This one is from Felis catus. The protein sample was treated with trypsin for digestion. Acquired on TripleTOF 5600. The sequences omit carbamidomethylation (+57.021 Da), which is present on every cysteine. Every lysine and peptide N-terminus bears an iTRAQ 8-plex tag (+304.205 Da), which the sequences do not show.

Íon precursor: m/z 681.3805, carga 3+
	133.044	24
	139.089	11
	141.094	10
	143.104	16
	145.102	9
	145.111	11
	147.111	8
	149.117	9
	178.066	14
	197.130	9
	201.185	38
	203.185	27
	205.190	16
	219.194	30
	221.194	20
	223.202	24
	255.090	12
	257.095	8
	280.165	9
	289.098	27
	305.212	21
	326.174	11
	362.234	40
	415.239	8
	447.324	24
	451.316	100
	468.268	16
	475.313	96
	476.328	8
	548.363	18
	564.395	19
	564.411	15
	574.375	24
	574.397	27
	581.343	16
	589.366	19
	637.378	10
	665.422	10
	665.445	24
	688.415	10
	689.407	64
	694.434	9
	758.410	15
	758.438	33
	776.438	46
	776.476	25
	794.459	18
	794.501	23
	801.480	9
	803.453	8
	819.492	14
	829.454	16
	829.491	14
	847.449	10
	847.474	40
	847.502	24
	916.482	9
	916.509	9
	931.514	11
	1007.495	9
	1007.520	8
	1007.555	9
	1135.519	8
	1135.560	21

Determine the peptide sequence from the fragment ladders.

The precursor appears at m/z 681.3805 with charge 3+; its neutral mass is 2041.120 Da.

y ladder, starting at 19.018 for water plus a proton, read from the C-terminus:
y1 451.316: +432.298 = K(+304.21)
y2 564.395: +113.079 = L/I
y3 665.445: +101.050 = T
y4 794.501: +129.056 = E
Whole peptide (MH+) minus the last y ion: 1247.63 = a gap, left open

Stepping through the b ions from the N-terminus, beginning from a proton (1.007):
b1 362.234: +361.227 = G with the terminal +304.21
b2 475.313: +113.079 = L/I
b3 574.375: +99.062 = V
b4 689.407: +115.032 = D
b5 776.438: +87.031 = S
b6 847.474: +71.036 = A
b7 1007.520: +160.046 = C(+57.02)
b8 1135.560: +128.040 = Q

Across the two ladders, b 1135.560 to the complement of y 794.501: 113.07 = L/I

Match: GLVDSACQLETLK, calculated mass 2041.134 Da. The ladders do not distinguish L from I.

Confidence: 0.99
Fragment ions:
451.316	y1
564.395	y2
665.445	y3
794.501	y4
362.234	b1
475.313	b2
574.375	b3
689.407	b4
776.438	b5
847.474	b6
1007.520	b7
1135.560	b8
776.476	y4-H2O
758.438	b5-H2O
829.454	b6-H2O
447.324	a2
305.212	intact tag